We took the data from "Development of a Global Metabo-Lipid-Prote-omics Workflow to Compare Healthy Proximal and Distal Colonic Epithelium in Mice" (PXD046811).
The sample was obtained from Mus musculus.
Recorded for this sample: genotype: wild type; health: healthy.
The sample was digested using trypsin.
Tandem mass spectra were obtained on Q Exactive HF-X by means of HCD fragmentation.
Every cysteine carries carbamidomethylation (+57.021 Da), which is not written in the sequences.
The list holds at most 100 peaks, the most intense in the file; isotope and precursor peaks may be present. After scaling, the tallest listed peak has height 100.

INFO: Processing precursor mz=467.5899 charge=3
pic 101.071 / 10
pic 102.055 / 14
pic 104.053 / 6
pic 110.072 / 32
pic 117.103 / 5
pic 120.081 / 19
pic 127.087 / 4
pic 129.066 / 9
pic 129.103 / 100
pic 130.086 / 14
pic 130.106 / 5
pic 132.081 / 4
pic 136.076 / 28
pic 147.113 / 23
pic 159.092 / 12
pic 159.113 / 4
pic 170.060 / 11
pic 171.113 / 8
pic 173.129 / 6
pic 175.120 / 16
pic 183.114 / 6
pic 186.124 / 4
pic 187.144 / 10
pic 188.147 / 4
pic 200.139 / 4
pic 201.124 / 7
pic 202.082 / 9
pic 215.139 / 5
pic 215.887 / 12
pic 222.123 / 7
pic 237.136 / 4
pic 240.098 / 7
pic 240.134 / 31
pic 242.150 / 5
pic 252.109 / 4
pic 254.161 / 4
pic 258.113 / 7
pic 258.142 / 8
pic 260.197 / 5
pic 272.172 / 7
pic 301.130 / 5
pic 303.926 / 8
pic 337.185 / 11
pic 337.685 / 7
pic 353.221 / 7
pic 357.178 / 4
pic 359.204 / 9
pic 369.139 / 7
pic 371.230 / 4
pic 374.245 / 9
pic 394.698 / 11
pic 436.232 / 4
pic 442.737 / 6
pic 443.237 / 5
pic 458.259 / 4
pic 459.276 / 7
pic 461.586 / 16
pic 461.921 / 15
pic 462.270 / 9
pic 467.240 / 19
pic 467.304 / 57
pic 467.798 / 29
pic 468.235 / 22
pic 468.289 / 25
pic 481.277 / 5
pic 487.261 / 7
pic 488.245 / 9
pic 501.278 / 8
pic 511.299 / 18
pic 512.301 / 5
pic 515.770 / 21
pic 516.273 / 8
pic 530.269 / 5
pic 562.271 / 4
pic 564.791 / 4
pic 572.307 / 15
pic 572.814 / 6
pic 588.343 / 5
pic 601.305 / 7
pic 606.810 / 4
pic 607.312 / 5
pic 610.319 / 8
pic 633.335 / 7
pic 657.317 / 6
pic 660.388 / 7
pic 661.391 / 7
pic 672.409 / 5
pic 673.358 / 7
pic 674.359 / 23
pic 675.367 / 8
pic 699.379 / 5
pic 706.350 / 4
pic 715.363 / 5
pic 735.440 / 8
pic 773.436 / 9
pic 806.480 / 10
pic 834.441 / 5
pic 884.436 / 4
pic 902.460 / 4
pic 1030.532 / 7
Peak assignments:
175.120  y1
773.436  y6
902.460  y7
1030.532  y8
515.770  y8²⁺
572.307  y9²⁺
258.142  b2
371.230  b3
442.737  y7-H2O²⁺
240.134  b2-H2O
353.221  b3-H2O
481.277  b4-H2O
610.319  b5-H2O
461.586  p-H2O³⁺
101.071  immonium Q
102.055  immonium E
461.921  p-H2O³⁺ isotope
516.273  y8²⁺ isotope
572.814  y9²⁺ isotope
Shortlist:
* KEIQENQKDLR: 95%
Chemical formula: C58H101N19O21
Monoisotopic mass: 1399.7419 Da
Bonds covered: 5 of 10
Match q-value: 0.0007
From protein: UDP-glucose:glycoprotein glucosyltransferase 1 (Uggt2, E9Q4X2)
Protein positions: 348-358
Taxon: Mus musculus
Precursor neutral mass: 1399.748 Da
Residues whose order the peaks leave open: K1-E2, N6-L10
Likely also present: LGSVTHVTTFSHASPGNR, 4+, precursor 467.74. Ions: b2 171.113, y4 443.237, b5 458.259, y5 530.269, y6 601.305